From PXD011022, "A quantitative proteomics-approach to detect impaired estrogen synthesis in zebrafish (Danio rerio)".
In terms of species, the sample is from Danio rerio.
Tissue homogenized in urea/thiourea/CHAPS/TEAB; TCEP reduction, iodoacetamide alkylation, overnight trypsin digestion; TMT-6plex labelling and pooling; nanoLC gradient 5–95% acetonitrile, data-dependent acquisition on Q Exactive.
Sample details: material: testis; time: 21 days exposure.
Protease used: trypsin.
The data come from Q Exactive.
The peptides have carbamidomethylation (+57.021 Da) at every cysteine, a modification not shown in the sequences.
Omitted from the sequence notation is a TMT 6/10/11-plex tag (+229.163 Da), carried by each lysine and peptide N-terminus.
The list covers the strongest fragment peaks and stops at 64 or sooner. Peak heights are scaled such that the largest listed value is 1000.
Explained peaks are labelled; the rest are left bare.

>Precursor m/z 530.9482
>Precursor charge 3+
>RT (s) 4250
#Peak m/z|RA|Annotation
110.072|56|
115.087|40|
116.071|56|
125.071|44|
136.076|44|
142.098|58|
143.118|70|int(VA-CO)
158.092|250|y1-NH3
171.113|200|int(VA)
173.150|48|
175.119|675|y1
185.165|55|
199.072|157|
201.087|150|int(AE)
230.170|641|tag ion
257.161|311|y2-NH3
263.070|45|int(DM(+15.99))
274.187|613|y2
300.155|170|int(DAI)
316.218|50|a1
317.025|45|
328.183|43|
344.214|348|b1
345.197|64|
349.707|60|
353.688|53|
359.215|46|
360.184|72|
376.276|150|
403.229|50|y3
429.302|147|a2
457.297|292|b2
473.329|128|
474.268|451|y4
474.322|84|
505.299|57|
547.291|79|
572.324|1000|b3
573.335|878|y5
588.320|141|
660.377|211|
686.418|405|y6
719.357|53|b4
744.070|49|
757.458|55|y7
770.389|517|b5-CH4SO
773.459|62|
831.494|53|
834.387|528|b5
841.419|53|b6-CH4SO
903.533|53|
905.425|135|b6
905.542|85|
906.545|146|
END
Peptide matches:
* NLDM(+15.99)DAIVAEVR (confidence 99%)
Mods: oxidation on M4 | Formula: C64[13C]4H116N17[15N]O23S | Intensity explained: 78% | Bond coverage: 11 of 11 | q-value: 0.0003 | Measured neutral mass: 1589.823 Da | Order not shown by the fragments: none